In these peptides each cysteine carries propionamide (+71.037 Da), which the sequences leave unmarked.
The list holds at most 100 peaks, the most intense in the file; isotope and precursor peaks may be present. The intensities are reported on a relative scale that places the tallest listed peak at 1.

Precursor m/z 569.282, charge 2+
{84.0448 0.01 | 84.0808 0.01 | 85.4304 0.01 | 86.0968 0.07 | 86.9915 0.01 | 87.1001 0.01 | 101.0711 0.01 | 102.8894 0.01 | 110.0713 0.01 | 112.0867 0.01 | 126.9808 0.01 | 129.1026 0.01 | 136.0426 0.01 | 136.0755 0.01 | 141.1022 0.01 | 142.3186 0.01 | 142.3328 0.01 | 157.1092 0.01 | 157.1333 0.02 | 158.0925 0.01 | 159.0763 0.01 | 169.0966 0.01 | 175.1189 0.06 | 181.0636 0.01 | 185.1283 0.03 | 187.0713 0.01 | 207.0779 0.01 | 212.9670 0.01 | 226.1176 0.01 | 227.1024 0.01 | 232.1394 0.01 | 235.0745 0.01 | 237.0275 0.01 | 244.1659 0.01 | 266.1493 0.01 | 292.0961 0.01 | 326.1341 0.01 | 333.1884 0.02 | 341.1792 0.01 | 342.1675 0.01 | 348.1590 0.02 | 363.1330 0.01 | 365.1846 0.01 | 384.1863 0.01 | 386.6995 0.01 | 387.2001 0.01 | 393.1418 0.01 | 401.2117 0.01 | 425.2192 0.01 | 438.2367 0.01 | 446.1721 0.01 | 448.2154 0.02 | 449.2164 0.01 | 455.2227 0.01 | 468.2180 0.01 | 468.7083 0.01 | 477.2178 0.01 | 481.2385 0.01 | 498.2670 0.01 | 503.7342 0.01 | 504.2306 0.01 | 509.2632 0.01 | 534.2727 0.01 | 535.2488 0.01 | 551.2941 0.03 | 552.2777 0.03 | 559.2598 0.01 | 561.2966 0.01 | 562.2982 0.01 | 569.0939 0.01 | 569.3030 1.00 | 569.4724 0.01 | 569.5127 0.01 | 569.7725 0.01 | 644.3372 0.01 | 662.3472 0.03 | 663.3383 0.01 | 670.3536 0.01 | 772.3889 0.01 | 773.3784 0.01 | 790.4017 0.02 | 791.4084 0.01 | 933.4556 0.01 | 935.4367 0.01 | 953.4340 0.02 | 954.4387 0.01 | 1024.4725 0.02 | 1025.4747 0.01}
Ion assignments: 86.10 -> L/I immonium, 175.12 -> y1, 662.35 -> y6, 185.13 -> b2, 157.13 -> a2, 333.19 -> y3, 953.43 -> y8, 448.22 -> y4, 1024.47 -> y9, 790.40 -> y7, 348.16 -> b3, 561.30 -> y5, 235.07 -> int. AM[Dioxidation], 292.10 -> int. M[Dioxidation]Q, 159.08 -> int. TG, 954.44 -> y8 isotope, 773.38 -> y7-NH3, 468.71 -> y8-NH3²⁺, 504.23 -> y9-NH3²⁺, 232.14 -> y2, 477.22 -> y8²⁺, 101.07 -> Q immonium, 644.34 -> y6-H2O, 468.22 -> y8-H2O²⁺, 559.26 -> b5-H2O, 562.30 -> y5 isotope, 393.14 -> int. M[Dioxidation]QT, 503.73 -> y9-H2O²⁺, 87.10 -> L/I immonium isotope, 112.09 -> R-NH3 immonium, 207.08 -> int. AM[Dioxidation]-CO, 449.22 -> y4 isotope, 363.13 -> int. AM[Dioxidation]Q, 772.39 -> y7-H2O, 386.70 -> y7-H2O²⁺, 791.41 -> y7 isotope, 157.11 -> y1-H2O, 387.20 -> y7-H2O²⁺ isotope, 158.09 -> y1-NH3, 1025.47 -> y9 isotope, 84.04 -> Q-NH3 immonium
Candidate: IAM[Dioxidation]QTLDTGR (prob. 90%)
Modifications: dioxidation on M3; Calculated mass: 1136.5496 Da; Bond coverage: 9 of 9; Protein match: Short-chain specific acyl-CoA dehydrogenase, mitochondrial (ACADS, Q3ZBF6); Taxon: Bos taurus; Precursor neutral mass: 1136.549 Da; Order not fixed by the main ion series: none

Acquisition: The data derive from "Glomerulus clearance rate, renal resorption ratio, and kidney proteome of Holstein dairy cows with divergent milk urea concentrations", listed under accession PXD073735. The sample is from Bos taurus. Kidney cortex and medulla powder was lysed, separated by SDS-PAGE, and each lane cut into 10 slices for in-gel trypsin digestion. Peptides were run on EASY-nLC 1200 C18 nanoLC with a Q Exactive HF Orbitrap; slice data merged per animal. Conditions of this sample: strain: German Holstein; material: kidney cortex and medulla; medium: total mixed ration, 15% crude protein. The digestion used trypsin. Data acquired on Q Exactive HF.